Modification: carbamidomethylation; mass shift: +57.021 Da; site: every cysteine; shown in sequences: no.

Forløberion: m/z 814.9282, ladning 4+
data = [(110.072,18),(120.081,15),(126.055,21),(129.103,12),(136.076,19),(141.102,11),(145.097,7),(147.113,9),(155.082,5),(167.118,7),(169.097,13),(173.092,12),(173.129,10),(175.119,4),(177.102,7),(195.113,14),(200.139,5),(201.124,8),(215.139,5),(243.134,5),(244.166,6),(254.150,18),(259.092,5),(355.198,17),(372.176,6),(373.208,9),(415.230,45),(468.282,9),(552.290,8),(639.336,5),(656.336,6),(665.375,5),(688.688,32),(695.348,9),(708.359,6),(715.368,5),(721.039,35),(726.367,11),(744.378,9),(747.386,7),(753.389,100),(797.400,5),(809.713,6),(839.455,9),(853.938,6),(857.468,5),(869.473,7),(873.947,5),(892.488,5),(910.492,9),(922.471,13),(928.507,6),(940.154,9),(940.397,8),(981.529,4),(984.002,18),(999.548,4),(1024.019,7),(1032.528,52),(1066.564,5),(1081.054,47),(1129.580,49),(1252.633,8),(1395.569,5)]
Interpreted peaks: y1 +K (147.113); y4 +PGN (415.230); y5 +H (552.290); y6 +L (665.375); y10 (1066.564); y12 +GE (1252.633); y13++ +H (695.348); y18++ (984.002); y18+++ (656.336); y19++ +P (1032.528); y19+++ (688.688); y20++ +P (1081.054); y20+++ (721.039); y21++ +P (1129.580); y21+++ (753.389); b2 +AT (173.092); b4 +VT (373.208); b7 +IEE (744.378); b8 +L (857.468); b9 +A (928.507); y1-H2O (129.103); y19-NH3++ (1024.019); b2-H2O (155.082); b3-H2O (254.150); b4-H2O (355.198); b5-H2O (468.282); b7-H2O (726.367); b8-H2O (839.455); b9-H2O (910.492); b10-H2O (981.529); a2 (145.097); a3 (244.166); internal AP-CO (141.102); internal PP-CO (167.118); internal AP (169.097); internal TV-CO (173.129); internal PP (195.113); internal TV (201.124); internal TI (215.139); internal IE (243.134); internal EE (259.092); internal IEE (372.176); internal PVLMHH (715.368); immonium H (110.072)
Candidate sequences:
1) ATVTIEELAAPPPPVLMHHGESSQVLHPGNK, secure
Molecular formula: C144H230N40O44S
Error: +3.9 ppm
Matched intensity: 81%
Bonds covered: 16 of 30
Protein match: Alpha-1B-glycoprotein (A1BG, P04217)
Position in protein: 197-227
Neutral mass: 3255.684 Da
Order not shown by the fragments: A1-T2, V3-T4, I5-E7, P14-H18, G20-E21, S22-V25, P28-N30

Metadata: The sample is from Homo sapiens. Sample conditions: material: blood plasma. The experiment used HCD for fragmentation.